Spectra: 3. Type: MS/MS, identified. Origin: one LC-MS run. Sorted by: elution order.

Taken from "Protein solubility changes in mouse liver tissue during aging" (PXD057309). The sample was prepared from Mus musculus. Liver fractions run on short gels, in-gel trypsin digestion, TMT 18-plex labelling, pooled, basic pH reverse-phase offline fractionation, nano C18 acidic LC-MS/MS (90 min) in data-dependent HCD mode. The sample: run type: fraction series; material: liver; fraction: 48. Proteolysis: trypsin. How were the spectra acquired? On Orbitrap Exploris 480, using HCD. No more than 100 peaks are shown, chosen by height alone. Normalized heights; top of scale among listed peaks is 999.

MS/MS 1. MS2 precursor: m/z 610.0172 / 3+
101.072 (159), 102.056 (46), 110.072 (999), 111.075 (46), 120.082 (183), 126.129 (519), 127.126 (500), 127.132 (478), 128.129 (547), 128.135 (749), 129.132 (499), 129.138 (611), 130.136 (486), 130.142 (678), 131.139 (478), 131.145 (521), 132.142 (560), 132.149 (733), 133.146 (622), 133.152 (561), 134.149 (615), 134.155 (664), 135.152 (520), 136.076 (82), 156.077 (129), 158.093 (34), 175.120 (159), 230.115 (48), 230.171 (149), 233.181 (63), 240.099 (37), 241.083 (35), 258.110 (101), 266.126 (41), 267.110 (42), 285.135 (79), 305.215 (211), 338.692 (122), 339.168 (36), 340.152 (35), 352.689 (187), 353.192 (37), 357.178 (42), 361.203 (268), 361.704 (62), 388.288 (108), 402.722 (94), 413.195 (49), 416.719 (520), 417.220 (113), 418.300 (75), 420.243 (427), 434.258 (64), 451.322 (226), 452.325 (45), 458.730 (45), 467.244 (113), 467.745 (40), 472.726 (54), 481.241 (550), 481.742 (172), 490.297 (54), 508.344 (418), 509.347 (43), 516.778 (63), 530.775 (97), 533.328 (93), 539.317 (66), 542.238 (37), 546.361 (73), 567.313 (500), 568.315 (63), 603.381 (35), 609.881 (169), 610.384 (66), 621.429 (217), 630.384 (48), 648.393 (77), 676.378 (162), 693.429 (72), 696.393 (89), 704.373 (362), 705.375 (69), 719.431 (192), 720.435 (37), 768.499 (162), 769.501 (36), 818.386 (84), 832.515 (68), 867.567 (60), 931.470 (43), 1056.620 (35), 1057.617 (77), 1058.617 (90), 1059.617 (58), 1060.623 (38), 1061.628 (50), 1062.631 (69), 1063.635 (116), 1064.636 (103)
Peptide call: (tmtpro)-DFHQEVFLGK(tmtpro)
ID confidence: very high
Also possible: none in contention
Share of listed intensity explained: 83% | Taxon: Mus musculus
Marked peaks:
- 451.322: y1 +K(tmtpro)
- 508.344: y2 +G
- 621.429: y3 +L
- 768.499: y4 +F
- 867.567: y5 +V
- 420.243: b1 +(tmtpro)-D
- 567.313: b2 +F
- 704.373: b3 +H
- 352.689: b3++
- 416.719: b4++ +Q
- 481.241: b5++ +E
- 530.775: b6++ +V
- 490.297: y6-NH3++
- 696.393: y9-NH3++
- 472.726: b5-NH3++
- 539.317: a2
- 676.378: a3
- 230.115: QE-CO internal
- 240.099: QE-H2O internal
- 258.110: QE internal
- 266.126: HQ internal
- 285.135: FH internal
- 339.168: QEV-H2O internal
- 357.178: QEV internal
- 413.195: FHQ internal
- 542.238: FHQE internal
- 101.072: immonium Q
- 102.056: immonium E
- 110.072: immonium H
- 120.082: immonium F
- 305.215: cleaved tag
- 126.129: reporter
- 127.126: reporter
- 127.132: reporter
- 128.129: reporter
- 128.135: reporter
- 129.132: reporter
- 129.138: reporter
- 130.136: reporter
- 130.142: reporter
- 131.139: reporter
- 131.145: reporter
- 132.142: reporter
- 132.149: reporter
- 133.146: reporter
- 133.152: reporter
- 134.149: reporter
- 134.155: reporter
- 135.152: reporter
- 111.075: immonium H iso1
- 353.192: b3++ iso1
- 417.220: b4++ iso1
- 452.325: y1 iso1
- 481.742: b5++ iso1
- 509.347: y2 iso1
- 568.315: b2 iso1
- 705.375: b3 iso1
- 769.501: y4 iso1

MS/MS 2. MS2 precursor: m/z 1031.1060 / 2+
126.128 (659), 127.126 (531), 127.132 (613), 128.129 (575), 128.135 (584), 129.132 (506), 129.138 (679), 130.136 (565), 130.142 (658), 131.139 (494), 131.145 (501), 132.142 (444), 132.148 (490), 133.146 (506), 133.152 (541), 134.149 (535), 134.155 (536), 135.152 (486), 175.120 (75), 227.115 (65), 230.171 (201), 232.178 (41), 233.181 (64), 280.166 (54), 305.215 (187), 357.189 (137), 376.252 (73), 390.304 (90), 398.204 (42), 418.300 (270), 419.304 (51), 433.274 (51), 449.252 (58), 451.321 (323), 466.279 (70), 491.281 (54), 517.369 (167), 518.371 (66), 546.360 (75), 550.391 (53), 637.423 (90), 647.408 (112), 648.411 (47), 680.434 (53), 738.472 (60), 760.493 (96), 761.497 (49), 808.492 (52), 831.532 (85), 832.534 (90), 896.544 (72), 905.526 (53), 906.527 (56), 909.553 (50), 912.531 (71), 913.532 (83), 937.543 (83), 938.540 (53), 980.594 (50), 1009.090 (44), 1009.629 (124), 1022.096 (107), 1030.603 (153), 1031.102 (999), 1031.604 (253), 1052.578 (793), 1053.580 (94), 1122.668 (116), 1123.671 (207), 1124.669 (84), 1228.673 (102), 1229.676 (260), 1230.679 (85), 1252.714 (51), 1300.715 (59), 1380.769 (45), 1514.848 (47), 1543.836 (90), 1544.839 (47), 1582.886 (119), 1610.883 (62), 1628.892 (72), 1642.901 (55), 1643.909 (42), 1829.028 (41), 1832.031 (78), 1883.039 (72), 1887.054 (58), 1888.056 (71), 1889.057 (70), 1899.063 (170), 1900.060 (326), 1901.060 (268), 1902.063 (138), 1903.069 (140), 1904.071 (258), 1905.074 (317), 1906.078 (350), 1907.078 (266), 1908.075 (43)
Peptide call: (ac)-ASRPVTLGIDLGTTSVK(tmtpro)
ID confidence: very high
Also possible: none in contention
Share of listed intensity explained: 67% | Taxon: Mus musculus
Marked peaks:
- 451.321: y1 +K(tmtpro)
- 550.391: y2 +V
- 637.423: y3 +S
- 738.472: y4 +T
- 896.544: y6 +GT
- 1009.629: y7 +L
- 357.189: b3 +(ac)-ASR
- 937.543: b9
- 1052.578: b10 +D
- 1610.883: b16
- 909.553: a9
- 1582.886: a16
- 1022.096: precursor-H2O++
- 1031.102: precursor++
- 305.215: cleaved tag
- 126.128: reporter
- 127.126: reporter
- 127.132: reporter
- 128.129: reporter
- 128.135: reporter
- 129.132: reporter
- 129.138: reporter
- 130.136: reporter
- 130.142: reporter
- 131.139: reporter
- 131.145: reporter
- 132.142: reporter
- 132.148: reporter
- 133.146: reporter
- 133.152: reporter
- 134.149: reporter
- 134.155: reporter
- 135.152: reporter
- 938.540: b9 iso1
- 1031.604: precursor++ iso1
- 1053.580: b10 iso1

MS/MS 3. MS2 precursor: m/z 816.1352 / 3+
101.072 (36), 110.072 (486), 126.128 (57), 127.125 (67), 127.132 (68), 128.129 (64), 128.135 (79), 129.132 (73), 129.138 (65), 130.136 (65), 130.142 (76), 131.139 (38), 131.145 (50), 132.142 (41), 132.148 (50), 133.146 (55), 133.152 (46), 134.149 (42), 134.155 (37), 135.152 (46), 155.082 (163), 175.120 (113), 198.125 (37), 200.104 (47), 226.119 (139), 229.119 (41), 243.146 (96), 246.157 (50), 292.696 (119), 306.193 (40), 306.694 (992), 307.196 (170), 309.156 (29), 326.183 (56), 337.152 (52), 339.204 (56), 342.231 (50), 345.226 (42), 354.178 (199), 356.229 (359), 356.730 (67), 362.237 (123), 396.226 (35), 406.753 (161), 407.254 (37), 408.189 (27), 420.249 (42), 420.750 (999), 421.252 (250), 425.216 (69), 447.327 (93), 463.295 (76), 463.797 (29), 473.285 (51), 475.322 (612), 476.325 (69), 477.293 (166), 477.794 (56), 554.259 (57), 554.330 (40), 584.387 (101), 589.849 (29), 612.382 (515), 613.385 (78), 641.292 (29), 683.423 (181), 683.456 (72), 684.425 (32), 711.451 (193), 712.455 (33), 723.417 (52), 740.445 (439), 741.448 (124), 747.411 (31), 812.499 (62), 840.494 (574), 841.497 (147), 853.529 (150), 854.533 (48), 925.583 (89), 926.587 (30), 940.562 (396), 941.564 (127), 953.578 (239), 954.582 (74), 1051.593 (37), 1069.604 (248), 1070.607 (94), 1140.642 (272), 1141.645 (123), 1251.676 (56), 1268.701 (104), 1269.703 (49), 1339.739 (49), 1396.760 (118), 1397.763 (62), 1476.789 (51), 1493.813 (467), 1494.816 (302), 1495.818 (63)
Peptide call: (tmtpro)-GIHVEIPGAQAESLGPLQVAR
ID confidence: very high
Also possible: none in contention
Share of listed intensity explained: 93%
Marked peaks:
- 175.120: y1 +R
- 246.157: y2 +A
- 345.226: y3 +V
- 473.285: y4 +Q
- 683.423: y6 +PL
- 740.445: y7 +G
- 853.529: y8 +L
- 940.562: y9 +S
- 1069.604: y10 +E
- 1140.642: y11 +A
- 1268.701: y12 +Q
- 1339.739: y13 +A
- 1396.760: y14 +G
- 1493.813: y15 +P
- 747.411: y15++
- 362.237: b1 +(tmtpro)-G
- 475.322: b2 +I
- 612.382: b3 +H
- 306.694: b3++
- 711.451: b4 +V
- 356.229: b4++
- 840.494: b5 +E
- 420.750: b5++
- 953.578: b6 +I
- 477.293: b6++
- 554.330: b8++ +PG
- 589.849: b9++ +A
- 1051.593: b18++
- 723.417: y7-NH3
- 1251.676: y12-NH3
- 1476.789: y15-NH3
- 447.327: a2
- 584.387: a3
- 683.456: a4
- 812.499: a5
- 925.583: a6
- 155.082: PG internal
- 200.104: AQ internal
- 226.119: PGA internal
- 229.119: VE internal
- 339.204: PLQ internal
- 354.178: PGAQ internal
- 396.226: GPLQ internal
- 425.216: PGAQA internal
- 554.259: PGAQAE internal
- 101.072: immonium Q
- 110.072: immonium H
- 126.128: reporter
- 127.125: reporter
- 127.132: reporter
- 128.129: reporter
- 128.135: reporter
- 129.132: reporter
- 129.138: reporter
- 130.136: reporter
- 130.142: reporter
- 131.139: reporter
- 131.145: reporter
- 132.142: reporter
- 132.148: reporter
- 133.146: reporter
- 133.152: reporter
- 134.149: reporter
- 134.155: reporter
- 135.152: reporter
- 307.196: b3++ iso1
- 356.730: b4++ iso1
- 421.252: b5++ iso1
- 476.325: b2 iso1
- 477.794: b6++ iso1
- 613.385: b3 iso1
- 684.425: y6 iso1
- 712.455: b4 iso1
- 741.448: y7 iso1
- 841.497: b5 iso1
- 854.533: y8 iso1
- 926.587: a6 iso1
- 941.564: y9 iso1
- 954.582: b6 iso1
- 1070.607: y10 iso1
- 1141.645: y11 iso1
- 1269.703: y12 iso1
- 1397.763: y14 iso1
- 1494.816: y15 iso1
- 1495.818: y15 iso2